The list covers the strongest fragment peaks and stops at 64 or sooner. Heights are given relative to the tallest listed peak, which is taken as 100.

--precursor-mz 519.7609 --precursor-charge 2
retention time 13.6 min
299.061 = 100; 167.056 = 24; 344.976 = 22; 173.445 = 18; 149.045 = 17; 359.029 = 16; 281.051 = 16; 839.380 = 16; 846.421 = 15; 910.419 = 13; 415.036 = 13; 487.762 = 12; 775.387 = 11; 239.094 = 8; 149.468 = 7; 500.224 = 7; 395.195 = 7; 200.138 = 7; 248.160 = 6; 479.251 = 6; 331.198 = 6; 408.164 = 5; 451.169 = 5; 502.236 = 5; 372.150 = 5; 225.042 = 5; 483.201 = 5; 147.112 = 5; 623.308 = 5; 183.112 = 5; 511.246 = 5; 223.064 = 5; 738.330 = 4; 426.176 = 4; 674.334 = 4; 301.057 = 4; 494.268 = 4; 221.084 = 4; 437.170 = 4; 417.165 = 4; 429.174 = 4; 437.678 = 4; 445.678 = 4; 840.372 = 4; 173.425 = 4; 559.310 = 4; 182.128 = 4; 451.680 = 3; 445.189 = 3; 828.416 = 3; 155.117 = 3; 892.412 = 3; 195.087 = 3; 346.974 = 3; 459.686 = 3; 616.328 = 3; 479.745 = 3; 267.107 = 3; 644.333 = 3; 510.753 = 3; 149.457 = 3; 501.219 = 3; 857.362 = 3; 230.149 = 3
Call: KATDEVM(ox)TK, very high
Mods: oxidation on M7 | Calculated mass: 1037.5063 Da | Precursor error: +0.9 ppm | Backbone bonds with an ion: 8 of 8 | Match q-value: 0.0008 | Source protein: Chaperone protein DnaK (dnaK, Q182E8) | Position in protein: 560-568 | Species: Clostridioides difficile | Neutral mass: 1037.507 Da | Stretches of unproven order: none
Peak assignments: 147.11 (y1); 248.16 (y2); 395.20 (y3); 494.27 (y4); 623.31 (y5); 738.33 (y6); 839.38 (y7); 910.42 (y8); 200.14 (b2); 644.33 (b6); 892.41 (b8); 230.15 (y2-H2O); 331.20 (y3-CH4SO); 559.31 (y5-CH4SO); 674.33 (y6-CH4SO); 775.39 (y7-CH4SO); 846.42 (y8-CH4SO); 182.13 (b2-H2O); 183.11 (b2-NH3); 616.33 (a6); 487.76 (precursor-CH4SO++); 510.75 (precursor-H2O++); 511.25 (precursor-NH3++)

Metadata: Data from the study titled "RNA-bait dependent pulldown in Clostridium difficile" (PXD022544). In terms of species, the sample is from Clostridioides difficile 630. RNA-binding proteins of Clostridium difficile strain 630 were captured from cell lysate with biotinylated bait RNAs on streptavidin beads and identified by mass spectrometry. Protein cleavage by trypsin. The mass spectrometer used was Orbitrap Fusion, with HCD as the fragmentation method.